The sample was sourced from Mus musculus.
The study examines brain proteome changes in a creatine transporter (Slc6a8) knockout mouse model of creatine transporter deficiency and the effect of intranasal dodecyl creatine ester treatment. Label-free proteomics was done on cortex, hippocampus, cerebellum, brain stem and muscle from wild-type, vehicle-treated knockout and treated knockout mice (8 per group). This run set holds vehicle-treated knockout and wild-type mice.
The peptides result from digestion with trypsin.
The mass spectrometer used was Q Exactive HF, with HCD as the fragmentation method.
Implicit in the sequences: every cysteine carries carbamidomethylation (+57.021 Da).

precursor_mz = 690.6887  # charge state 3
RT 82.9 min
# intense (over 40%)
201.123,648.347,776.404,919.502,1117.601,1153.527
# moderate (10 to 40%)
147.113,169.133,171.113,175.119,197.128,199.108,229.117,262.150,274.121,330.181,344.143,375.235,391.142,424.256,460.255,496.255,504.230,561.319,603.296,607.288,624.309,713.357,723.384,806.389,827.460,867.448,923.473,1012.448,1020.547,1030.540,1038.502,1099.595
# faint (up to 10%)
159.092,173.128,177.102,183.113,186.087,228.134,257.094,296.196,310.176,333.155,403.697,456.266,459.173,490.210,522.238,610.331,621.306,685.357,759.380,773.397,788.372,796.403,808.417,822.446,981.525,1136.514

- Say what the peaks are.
  147.113 y1, 159.092 imm W, 274.121 b2, 296.196 int. PVV, 310.176 y2, 333.155 int. QGF, 424.256 int. PVVQ, 460.255 y7^2, 496.255 y3, 504.230 b4-H2O, 522.238 b4, 603.296 b5-H2O, 607.288 y4-NH3, 610.331 int. PVVQW, 621.306 b5, 624.309 y4, 723.384 y5, 773.397 int. PVVQWY, 788.372 b7-H2O, 806.389 b7, 822.446 y6, 919.502 y7, 1020.547 y8, 1099.595 y9-H2O, 1117.601 y9

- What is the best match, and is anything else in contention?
  LCFTVQGFPTPVVQWYK
Confidence: confident

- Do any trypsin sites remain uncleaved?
  Missed cleavages: none.